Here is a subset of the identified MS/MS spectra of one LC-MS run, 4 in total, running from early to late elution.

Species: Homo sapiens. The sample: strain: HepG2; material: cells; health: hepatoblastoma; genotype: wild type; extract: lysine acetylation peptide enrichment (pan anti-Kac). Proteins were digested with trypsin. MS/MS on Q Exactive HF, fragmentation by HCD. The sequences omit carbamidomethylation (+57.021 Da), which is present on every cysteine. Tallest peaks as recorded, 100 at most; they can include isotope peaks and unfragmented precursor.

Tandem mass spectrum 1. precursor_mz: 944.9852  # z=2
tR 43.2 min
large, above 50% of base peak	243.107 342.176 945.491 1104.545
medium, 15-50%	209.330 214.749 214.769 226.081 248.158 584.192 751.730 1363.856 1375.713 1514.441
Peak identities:
m/z 243.107: b2
m/z 342.176: b3
m/z 1104.545: y11
m/z 226.081: b2-17
m/z 248.158: y2
m/z 1375.713: y13
Interpretation: NQVTATK(ac)ADGGTQVIDTK (prob. 0.90)
Protein's organism: Homo sapiens
Residues whose order the peaks leave open: N1-Q2, T4-A5, T6-K7, A8-D16, T17-K18

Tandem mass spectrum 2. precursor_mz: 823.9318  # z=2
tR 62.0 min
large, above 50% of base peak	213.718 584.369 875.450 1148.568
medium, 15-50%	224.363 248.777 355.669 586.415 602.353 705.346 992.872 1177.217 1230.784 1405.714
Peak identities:
m/z 1148.568: y10
m/z 875.450: y8
m/z 1405.714: y12
m/z 705.346: y6
Interpretation: QISK(ac)CLGLTEAQTR (prob. 0.90)
Protein's organism: Homo sapiens
Residues whose order the peaks leave open: Q1-I2, S3-K4, C5-L6, G7-L8, T9-R14

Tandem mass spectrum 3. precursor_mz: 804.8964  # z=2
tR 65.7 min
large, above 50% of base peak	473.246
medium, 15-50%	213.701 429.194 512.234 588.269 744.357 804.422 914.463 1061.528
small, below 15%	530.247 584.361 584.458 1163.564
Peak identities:
m/z 473.246: y4
m/z 744.357: y7
m/z 588.269: y5
m/z 914.463: y8
m/z 1061.528: y9
m/z 429.194: b4-18
m/z 530.247: b5-18
Interpretation: (ac)-TTTTTFK(ac)GVDPNSR (prob. 0.90)
Protein's organism: Homo sapiens
Residues whose order the peaks leave open: T1-T5, G8-V9, P11-R14

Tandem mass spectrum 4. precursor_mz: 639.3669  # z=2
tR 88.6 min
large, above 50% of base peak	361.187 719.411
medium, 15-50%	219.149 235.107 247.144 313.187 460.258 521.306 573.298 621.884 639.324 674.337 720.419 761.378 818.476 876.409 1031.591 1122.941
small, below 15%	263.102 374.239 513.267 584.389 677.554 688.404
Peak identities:
m/z 719.411: y6
m/z 361.187: b3
m/z 219.149: a2
m/z 818.476: y7
m/z 247.144: b2
m/z 720.419: y6 isotope
m/z 460.258: b4
m/z 1031.591: y9
m/z 521.306: y4
m/z 313.187: int(VNV)
m/z 374.239: y3
Interpretation: FVNVVPTFGK(ac)K (prob. 0.98)
Protein's organism: Homo sapiens
Residues whose order the peaks leave open: F1-V2, P6-T7, G9-K11